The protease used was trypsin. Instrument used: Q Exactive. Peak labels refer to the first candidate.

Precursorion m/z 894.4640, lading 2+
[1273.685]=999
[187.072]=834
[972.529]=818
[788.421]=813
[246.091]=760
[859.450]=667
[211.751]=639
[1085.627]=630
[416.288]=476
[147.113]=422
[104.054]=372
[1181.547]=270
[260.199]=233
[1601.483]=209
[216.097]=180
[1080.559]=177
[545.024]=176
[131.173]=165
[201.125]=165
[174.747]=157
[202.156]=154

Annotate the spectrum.
- imm. M, 104.054
- y1, 147.113
- b2, 187.072
- LS internal, 201.125
- SQ internal, 216.097
- y2, 260.199
- y4, 416.288
- y8, 788.421
- y9, 859.450
- y10, 972.529
- y11, 1085.627
- y13, 1273.685

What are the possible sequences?
GELSQGMILAGEADGVLK - 99%

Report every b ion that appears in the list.
b2.